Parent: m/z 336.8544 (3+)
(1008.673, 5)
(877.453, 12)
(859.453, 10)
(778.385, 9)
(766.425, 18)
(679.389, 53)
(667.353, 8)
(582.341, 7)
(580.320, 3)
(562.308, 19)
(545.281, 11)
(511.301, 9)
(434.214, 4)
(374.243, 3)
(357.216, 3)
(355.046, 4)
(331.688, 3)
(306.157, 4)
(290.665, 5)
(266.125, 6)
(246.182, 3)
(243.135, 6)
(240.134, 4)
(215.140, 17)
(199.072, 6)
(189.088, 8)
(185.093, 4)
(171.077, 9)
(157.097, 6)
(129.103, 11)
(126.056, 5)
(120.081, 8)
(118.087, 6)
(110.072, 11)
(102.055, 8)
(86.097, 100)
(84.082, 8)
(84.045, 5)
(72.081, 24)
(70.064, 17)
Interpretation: LESPAHQKV
Confidence: 0.99
Next best: none
Modifications: none; Error: +1.4 ppm; Explained intensity: 73%; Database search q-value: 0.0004; Organism: Homo sapiens; Measured neutral mass: 1007.541 Da
Peaks accounted for: 118.087 [y1], 246.182 [y2], 374.243 [y3], 511.301 [y4], 582.341 [y5], 679.389 [y6], 766.425 [y7], 243.135 [b2], 357.216 [y3-NH3], 331.688 [y6-NH3 2+], 877.453 [y8-H2O], 215.140 [a2], 157.097 [int SP-CO], 185.093 [int SP], 266.125 [int HQ], 306.157 [int PAH], 434.214 [int PAHQ], 70.064 [Imm-P], 72.081 [Imm-V], 84.045 [Imm-E-H2O], 84.082 [Imm-K-NH3], 86.097 [Imm-L/I], 102.055 [Imm-E], 110.072 [Imm-H]

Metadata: The origin of the sample is Homo sapiens. Enzyme field: none; sample not digested. Acquisition instrument: orbitrap.